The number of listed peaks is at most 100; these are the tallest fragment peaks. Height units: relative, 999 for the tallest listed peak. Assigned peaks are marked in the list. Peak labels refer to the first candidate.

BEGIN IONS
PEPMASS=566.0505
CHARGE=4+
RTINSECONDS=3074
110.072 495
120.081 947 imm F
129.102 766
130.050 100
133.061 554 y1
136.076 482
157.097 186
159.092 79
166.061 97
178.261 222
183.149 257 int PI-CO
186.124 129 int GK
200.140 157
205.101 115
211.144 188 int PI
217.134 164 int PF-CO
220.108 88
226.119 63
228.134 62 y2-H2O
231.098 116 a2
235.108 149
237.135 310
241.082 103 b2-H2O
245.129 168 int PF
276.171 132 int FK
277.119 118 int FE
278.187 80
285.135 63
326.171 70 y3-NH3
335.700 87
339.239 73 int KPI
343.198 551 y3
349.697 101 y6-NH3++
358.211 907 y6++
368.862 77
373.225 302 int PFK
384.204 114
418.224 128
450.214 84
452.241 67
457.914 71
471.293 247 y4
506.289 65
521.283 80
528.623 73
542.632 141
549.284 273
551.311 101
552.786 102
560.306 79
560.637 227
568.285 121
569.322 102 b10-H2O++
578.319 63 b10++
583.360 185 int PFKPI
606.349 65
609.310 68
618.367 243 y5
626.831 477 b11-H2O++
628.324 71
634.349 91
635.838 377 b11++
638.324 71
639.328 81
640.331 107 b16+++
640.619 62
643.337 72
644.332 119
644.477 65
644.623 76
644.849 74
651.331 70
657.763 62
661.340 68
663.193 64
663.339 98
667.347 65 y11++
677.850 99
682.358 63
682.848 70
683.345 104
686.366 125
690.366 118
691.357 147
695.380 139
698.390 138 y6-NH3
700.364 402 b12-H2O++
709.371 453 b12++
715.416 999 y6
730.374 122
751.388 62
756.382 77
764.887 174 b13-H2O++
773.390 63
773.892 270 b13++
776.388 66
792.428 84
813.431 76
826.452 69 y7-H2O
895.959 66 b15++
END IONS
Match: EEGKEKKVNIDFEPFKPIN (prob. 0.99)
Formula: C103H161N25O32 | Calculated monoisotopic mass: 2260.1739 Da | Precursor mass error: -0.5 ppm | Matched intensity: 54% | Bond coverage: 9 of 18 | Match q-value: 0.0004 | From protein: Eukaryotic peptide chain release factor subunit 1 (ETF1, P62495) | Residues: 103-121 | Species: Homo sapiens

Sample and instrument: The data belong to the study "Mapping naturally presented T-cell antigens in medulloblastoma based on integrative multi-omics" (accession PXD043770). The sample material stems from Homo sapiens. Tissue lysed in CHAPS buffer; HLA-I (W6/32) and HLA-II (Tü39/L243) immunoaffinity purification, TFA elution, ultrafiltration; some ZipTip C18 desalted, others direct injection; label-free DDA on Orbitrap Fusion Lumos. Sample details: material: brain tumor tissue; clinical group: medulloblastoma; extract: HLA class II immunoprecipitation (Tü39 and L243). Digestion protocol: none (no protease). Spectra were recorded on Orbitrap Fusion Lumos using HCD fragmentation.